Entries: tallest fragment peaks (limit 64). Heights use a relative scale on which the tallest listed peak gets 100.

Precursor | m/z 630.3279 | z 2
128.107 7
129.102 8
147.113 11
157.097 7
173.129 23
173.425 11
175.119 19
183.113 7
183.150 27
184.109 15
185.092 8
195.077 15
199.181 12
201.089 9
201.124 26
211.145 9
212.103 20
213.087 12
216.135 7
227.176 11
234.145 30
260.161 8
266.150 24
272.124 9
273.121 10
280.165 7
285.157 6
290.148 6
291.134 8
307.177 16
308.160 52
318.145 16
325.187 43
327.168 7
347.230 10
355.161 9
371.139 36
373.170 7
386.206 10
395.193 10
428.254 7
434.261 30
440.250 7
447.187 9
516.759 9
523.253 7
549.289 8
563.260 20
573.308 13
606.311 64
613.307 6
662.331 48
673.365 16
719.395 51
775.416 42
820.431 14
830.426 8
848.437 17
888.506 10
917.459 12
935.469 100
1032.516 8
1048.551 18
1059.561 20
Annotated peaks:
mz,ion
147.113,y1
234.145,y2
347.230,y3
434.261,y4
549.289,y5
606.311,y6
719.395,y7
848.437,y8
935.469,y9
1048.551,y10
573.308,y11 2+
212.103,b2
325.187,b3
129.102,y1-H2O
216.135,y2-H2O
830.426,y8-H2O
917.459,y9-H2O
195.077,b2-NH3
307.177,b3-H2O
308.160,b3-NH3
395.193,b4-NH3
523.253,b5-H2O
184.109,a2
173.129,int. IS-CO
183.113,int. IS-H2O
183.150,int. PI-CO
201.124,int. IS
211.145,int. PI
373.170,int. IGDS
Best match: NPISEIGDSLSK
Confidence in the match: 0.99
PTMs: none
Molecular formula: C53H90N14O21
Theoretical neutral mass: 1258.6405 Da
Error: +0.6 ppm
Cleavages seen: 11 of 11

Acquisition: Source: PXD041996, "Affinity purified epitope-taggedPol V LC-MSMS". Sample organism: Arabidopsis thaliana. Conditions of this sample: strain: T87 cell line; material: cultured cells; genotype: stably expressing 3xFLAG-10xHis-NRPE1 and GFP; extract: anti-FLAG affinity purified Pol V complex; medium: JPL3 medium. Digestion was done with trypsin. Instrument: Q Exactive, HCD.